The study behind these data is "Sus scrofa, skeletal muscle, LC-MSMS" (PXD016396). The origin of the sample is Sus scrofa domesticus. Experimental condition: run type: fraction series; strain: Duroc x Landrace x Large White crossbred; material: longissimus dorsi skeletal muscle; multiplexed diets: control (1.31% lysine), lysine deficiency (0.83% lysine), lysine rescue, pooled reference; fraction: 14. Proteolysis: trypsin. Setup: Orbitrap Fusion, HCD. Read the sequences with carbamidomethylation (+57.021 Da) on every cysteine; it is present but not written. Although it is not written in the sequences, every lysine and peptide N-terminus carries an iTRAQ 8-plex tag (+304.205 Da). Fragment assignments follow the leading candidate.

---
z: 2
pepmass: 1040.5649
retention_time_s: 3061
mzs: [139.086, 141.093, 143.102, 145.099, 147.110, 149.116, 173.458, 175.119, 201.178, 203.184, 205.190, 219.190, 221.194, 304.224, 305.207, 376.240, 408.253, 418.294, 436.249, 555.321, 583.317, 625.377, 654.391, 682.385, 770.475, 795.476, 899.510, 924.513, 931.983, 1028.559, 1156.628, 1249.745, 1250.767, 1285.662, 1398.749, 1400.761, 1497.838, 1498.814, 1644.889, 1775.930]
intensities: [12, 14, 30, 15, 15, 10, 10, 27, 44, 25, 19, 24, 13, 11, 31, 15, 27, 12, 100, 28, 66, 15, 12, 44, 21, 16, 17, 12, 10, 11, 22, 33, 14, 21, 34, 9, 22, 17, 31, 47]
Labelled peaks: {"175.12": "y1", "770.48": "y3", "899.51": "y4", "1028.56": "y5", "1156.63": "y6", "1285.66": "y7", "1398.75": "y8", "1497.84": "y9", "1644.89": "y10", "436.25": "b1", "583.32": "b2", "682.39": "b3", "795.48": "b4", "924.51": "b5", "408.25": "a1", "555.32": "a2", "654.39": "a3"}
Assignment: MFVLEQEEYKR
Confidence in the match: 0.99
Molecular formula: C80[13C]14H150N22[15N]2O26S
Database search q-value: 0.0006
Termini: one end was not made by the enzyme
Order taken from the database: Y9-K10